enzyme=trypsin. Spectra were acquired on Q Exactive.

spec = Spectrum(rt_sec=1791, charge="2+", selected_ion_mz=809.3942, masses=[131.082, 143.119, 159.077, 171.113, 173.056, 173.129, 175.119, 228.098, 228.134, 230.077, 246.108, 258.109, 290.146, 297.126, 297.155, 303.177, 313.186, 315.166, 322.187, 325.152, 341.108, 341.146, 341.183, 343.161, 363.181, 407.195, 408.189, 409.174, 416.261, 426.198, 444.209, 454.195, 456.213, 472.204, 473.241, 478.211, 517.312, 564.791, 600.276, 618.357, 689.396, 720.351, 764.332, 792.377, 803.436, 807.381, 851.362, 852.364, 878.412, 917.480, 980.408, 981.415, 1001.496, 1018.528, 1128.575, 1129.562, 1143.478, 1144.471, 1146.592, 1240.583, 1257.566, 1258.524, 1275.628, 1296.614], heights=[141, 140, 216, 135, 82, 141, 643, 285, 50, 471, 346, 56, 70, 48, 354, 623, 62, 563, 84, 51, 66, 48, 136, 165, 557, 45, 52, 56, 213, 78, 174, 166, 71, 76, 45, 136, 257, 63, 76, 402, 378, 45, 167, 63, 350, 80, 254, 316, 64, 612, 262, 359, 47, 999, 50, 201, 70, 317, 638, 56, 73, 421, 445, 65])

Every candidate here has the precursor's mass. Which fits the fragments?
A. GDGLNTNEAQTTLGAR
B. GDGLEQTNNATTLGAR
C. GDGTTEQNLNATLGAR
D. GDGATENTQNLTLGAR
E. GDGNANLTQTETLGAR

Option B, GDGLEQTNNATTLGAR.

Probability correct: 99%
Ions assigned: [(143.119, "GL-CO internal"), (171.113, "GL internal"), (173.056, "b2"), (175.119, "y1"), (230.077, "b3"), (258.109, "EQ internal"), (303.177, "y3"), (315.166, "a4"), (325.152, "b4-H2O"), (343.161, "b4"), (416.261, "y4"), (444.209, "a5"), (454.195, "b5-H2O"), (472.204, "b5"), (517.312, "y5"), (564.791, "y11-H2O²⁺"), (618.357, "y6"), (689.396, "y7"), (803.436, "y8"), (917.480, "y9"), (1001.496, "y10-NH3"), (1018.528, "y10"), (1128.575, "y11-H2O"), (1129.562, "y11-NH3"), (1146.592, "y11"), (1275.628, "y12")]